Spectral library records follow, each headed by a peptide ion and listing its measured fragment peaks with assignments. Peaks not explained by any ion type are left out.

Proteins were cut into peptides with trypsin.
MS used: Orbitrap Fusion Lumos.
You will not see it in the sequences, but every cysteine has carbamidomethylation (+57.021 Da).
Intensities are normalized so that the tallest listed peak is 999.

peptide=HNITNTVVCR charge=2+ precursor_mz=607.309
110.071	999	immonium H
112.087	13	immonium R-NH3
158.092	28	y1-NH3
175.119	255	y1
200.139	61	internal-NI-CO
224.113	46	a2
228.133	25	internal-NI
234.099	21	b2-H2O
235.082	119	b2-NH3
252.109	647	b2
260.105	14	internal-VC
318.121	63	y2-NH3
329.180	11	internal-NIT
335.149	47	y2
337.200	21	a3
347.180	251	b3-H2O
365.192	144	b3
382.187	21	b7-NH3++
416.213	18	y7-H2O++
417.190	38	y3-NH3
434.217	63	y3
448.232	29	b4-H2O
466.244	16	b4
533.286	66	y4
580.282	23	b5
598.304	61	parent-H2O++
634.332	88	y5
663.318	12	b6-H2O
681.328	17	b6
731.350	22	y6-NH3
748.375	217	y6
762.395	12	b7-H2O
780.393	20	b7
831.409	21	y7-H2O
832.401	23	y7-NH3
849.422	757	y7
879.465	14	b8
944.492	35	y8-H2O
962.507	785	y8
1058.536	25	y9-H2O
1059.527	116	y9-NH3
1076.548	935	y9
Probability correct: 99%

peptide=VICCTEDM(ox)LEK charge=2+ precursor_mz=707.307
102.055	28	immonium E
129.102	93	y1-H2O
130.086	102	y1-NH3
133.043	411	immonium C(cam)
147.113	194	y1
185.165	999	a2
213.159	262	b2
246.127	29	internal-IC-CO
258.144	77	y2-H2O
274.123	71	internal-IC
276.154	97	y2
293.074	37	internal-CC-CO
321.068	154	internal-CC
373.190	104	b3
374.103	25	internal-EDM(ox)-H2O
389.239	53	y3
391.126	20	internal-CTE
392.112	26	internal-EDM(ox)
422.117	58	internal-CCT
472.276	129	y4-CH4SO
521.215	20	y8++
536.272	172	y4
551.155	28	internal-CCTE
587.306	82	y5-CH4SO
651.300	190	y5
716.347	88	y6-CH4SO
762.333	42	y6-H2O
780.346	245	y6
817.392	269	y7-CH4SO
863.385	42	y7-H2O
881.390	461	y7
977.421	323	y8-CH4SO
1023.416	21	y8-H2O
1024.400	35	y8-NH3
1041.420	414	y8
1137.451	714	y9-CH4SO
1183.436	186	y9-H2O
1201.452	776	y9
Probability correct: 99%

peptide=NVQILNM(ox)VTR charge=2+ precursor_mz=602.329
101.071	177	immonium Q
175.119	122	y1
186.123	999	a2
199.180	17	internal-IL-CO
214.118	287	b2
214.154	108	internal-QI-CO
227.175	14	internal-IL
228.134	126	internal-VQ
242.150	53	internal-QI
276.165	103	y2
318.659	22	y5++
325.149	50	b3-NH3
341.218	41	internal-VQI
342.177	376	b3
358.210	21	y3-NH3
375.236	42	y3
455.258	125	b4
458.274	35	y4-CH4SO
495.775	15	y8++
522.276	49	y4
572.313	191	y5-CH4SO
619.287	27	y5-NH3
636.313	356	y5
685.398	494	y6-CH4SO
732.369	14	y6-NH3
749.396	589	y6
798.482	508	y7-CH4SO
862.480	478	y7
926.539	748	y8-CH4SO
972.528	287	y8-H2O
973.512	73	y8-NH3
990.538	657	y8
Probability correct: 99%